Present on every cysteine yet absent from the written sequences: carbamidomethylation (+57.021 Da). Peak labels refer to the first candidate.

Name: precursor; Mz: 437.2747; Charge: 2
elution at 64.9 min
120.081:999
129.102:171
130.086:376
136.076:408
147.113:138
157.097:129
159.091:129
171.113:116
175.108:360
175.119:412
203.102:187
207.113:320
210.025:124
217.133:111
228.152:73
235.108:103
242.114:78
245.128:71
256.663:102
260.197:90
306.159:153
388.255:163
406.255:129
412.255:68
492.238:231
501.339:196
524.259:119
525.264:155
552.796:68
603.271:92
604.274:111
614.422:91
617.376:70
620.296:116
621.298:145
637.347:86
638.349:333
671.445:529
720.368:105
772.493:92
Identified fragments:
m/z 147.113: y1 +K
m/z 260.197: y2 +L
m/z 388.255: y4 +GA
m/z 501.339: y5 +L
m/z 614.422: y6 +L
m/z 671.445: y7 +G
m/z 772.493: y8 +T
m/z 203.102: b2 +TT
m/z 129.102: y1-H2O
m/z 130.086: y1-NH3
m/z 242.114: b3-H2O
m/z 175.108: a2
First choice: TTGLLGALK
Posterior probability: 99%
Modified residues: none
Elemental formula: C39H72N10O12
Mass error: +2.0 ppm
Intensity explained: 33%
Bond coverage: 7 of 8
From protein: Snf2-family atp dependent chromatin remodeling factor snf21 (A0A0F7SHL0)
Residues: 1459-1467
Observed mass: 872.535 Da
Order taken from the database: G6-A7

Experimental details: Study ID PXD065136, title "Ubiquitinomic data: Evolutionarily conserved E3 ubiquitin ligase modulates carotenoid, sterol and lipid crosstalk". Material from Phaffia rhodozyma was analysed. Sample conditions: strain: CBS 6938; genotype: wild type; material: cells; time: 12 h culture; extract: K-ε-GG ubiquitin remnant peptide enrichment. Cleavage enzyme: trypsin. Fragment spectra were generated by HCD and measured on Q Exactive HF-X.